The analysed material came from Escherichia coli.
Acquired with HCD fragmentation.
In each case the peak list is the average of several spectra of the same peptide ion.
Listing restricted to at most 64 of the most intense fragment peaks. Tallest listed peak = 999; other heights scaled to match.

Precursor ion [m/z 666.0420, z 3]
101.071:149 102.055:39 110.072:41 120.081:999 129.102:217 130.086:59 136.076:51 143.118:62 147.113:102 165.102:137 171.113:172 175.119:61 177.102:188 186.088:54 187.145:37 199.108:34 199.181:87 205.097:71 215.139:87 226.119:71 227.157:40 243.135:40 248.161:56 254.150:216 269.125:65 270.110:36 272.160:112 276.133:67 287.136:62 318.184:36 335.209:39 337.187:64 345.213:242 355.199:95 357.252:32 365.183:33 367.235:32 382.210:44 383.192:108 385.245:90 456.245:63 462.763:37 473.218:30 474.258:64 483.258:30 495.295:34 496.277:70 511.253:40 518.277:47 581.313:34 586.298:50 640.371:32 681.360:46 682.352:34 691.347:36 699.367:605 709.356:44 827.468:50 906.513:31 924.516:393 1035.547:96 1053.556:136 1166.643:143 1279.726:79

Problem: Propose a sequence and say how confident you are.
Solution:
#1 IGFQGTLLIEPKPQEPTK	99%

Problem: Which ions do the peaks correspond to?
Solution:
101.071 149 immonium Q
102.055 39 immonium E
110.072 41 ?
120.081 999 immonium F
129.102 217 y1-H2O
130.086 59 y1-NH3
136.076 51 ?
143.118 62 a2
147.113 102 y1
165.102 137 ?
171.113 172 b2
175.119 61 ?
177.102 188 internal GF-CO
186.088 54 internal QG
187.145 37 internal TL-CO
199.108 34 internal PT
199.181 87 ?
205.097 71 internal GF
215.139 87 internal TL
226.119 71 internal PQ
227.157 40 ?
243.135 40 internal IE
248.161 56 y2
254.150 216 internal GTL-H2O
269.125 65 internal QGT-H2O
270.110 36 ?
272.160 112 internal GTL
276.133 67 internal FQ
287.136 62 internal QGT
318.184 36 b3
335.209 39 ?
337.187 64 internal EPK-H2O
345.213 242 y3
355.199 95 internal EPK
357.252 32 ?
365.183 33 ?
367.235 32 ?
382.210 44 ?
383.192 108 ?
385.245 90 internal GTLL
456.245 63 y4-H2O
462.763 37 y8^2+
473.218 30 ?
474.258 64 y4
483.258 30 internal KPQE
495.295 34 ?
496.277 70 ?
511.253 40 ?
518.277 47 y9-H2O^2+
581.313 34 ?
586.298 50 b6-H2O
640.371 32 y11^2+
681.360 46 y6-H2O
682.352 34 y6-H2O isotope
691.347 36 ?
699.367 605 y6
709.356 44 ?
827.468 50 y7
906.513 31 y8-H2O
924.516 393 y8
1035.547 96 y9-H2O
1053.556 136 y9
1166.643 143 y10
1279.726 79 y11

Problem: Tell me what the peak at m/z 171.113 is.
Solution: At m/z 171.113 the ion is b2, which denotes the first 2 residues (IG), charge 1+.

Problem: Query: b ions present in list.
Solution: b2 and b3.

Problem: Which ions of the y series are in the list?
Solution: y1, y2, y3, y4, y6, y7, y8, y9, y10 and y11.